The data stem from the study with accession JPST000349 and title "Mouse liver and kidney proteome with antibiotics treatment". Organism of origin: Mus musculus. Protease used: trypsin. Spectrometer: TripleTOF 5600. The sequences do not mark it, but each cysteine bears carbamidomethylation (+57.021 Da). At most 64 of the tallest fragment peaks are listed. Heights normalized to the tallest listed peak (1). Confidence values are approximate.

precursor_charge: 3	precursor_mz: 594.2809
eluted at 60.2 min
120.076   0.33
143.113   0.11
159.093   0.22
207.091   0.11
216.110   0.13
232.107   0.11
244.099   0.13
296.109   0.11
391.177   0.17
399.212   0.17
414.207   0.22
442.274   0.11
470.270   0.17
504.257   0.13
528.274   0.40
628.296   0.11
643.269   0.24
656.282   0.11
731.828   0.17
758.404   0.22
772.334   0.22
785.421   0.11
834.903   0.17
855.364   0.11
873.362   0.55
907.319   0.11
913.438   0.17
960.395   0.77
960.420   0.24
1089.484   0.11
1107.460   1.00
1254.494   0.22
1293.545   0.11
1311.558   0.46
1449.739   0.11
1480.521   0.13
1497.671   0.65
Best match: LGIWGFFSTEDEHSR
Certainty: firm, 99%
PTMs: none
Chemical formula: C81H113N21O25
Mass error: -0.4 ppm
Backbone bonds with an ion: 7 of 14
Protein: Liver carboxylesterase 1 (Ces1, Q8VCC2)
Location: 172-186
Protein's organism: Mus musculus
Measured neutral mass: 1779.821 Da
Order taken from the database: L1-W4, G5-F6, D11-E12, H13-R15
Peaks accounted for:
ion	m/z
W immonium	159.093
y3	399.212
b4	470.270
int. IWGF	504.257
y5	643.269
y11 2+	656.282
y6	772.334
y7-H2O	855.364
y7	873.362
y8	960.395
y9	1107.460
y11-H2O	1293.545
y11	1311.558